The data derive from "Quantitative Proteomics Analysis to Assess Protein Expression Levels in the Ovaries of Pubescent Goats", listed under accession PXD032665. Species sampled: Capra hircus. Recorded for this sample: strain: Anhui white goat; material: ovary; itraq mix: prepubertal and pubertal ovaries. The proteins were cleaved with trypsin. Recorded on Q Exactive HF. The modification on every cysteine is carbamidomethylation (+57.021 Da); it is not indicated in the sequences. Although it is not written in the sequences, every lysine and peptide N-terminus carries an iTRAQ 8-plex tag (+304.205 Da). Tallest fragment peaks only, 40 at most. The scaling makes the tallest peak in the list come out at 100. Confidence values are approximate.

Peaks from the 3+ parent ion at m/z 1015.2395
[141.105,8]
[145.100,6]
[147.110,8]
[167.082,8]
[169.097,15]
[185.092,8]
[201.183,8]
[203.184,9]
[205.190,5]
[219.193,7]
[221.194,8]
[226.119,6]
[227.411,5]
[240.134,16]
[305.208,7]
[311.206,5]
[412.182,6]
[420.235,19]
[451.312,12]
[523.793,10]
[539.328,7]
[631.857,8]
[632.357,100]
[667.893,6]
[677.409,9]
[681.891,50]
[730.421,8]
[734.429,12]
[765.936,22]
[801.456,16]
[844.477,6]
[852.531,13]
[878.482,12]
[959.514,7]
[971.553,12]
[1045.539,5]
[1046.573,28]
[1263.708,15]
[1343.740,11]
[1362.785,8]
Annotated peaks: 451.31 is y(1), 677.41 is y(3), 734.43 is y(4), 878.48 is y(6), 1046.57 is y(8), 523.79 is y(8) 2+, 1343.74 is y(11), 420.24 is b(1), 852.53 is b(2), 539.33 is b(4) 2+, 1263.71 is b(6), 632.36 is b(6) 2+, 1362.79 is b(7), 681.89 is b(7) 2+, 730.42 is b(8) 2+, 765.94 is b(9) 2+, 801.46 is b(10) 2+, 167.08 is PS-H2O internal, 169.10 is PA internal, 185.09 is PS internal, 226.12 is PQ internal, 240.13 is PAA internal, 412.18 is PQAD internal
Putative peptide: DKPQADVPAAVPSLPAGSGPEK, 99%
Mods: only the fixed ones; Molecular formula: C114[13C]21H223N34[15N]3O41; Calculated mass: 3042.7118 Da; Precursor mass error: -5.0 ppm; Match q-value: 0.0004; Organism: Capra hircus; Measured neutral mass: 3042.697 Da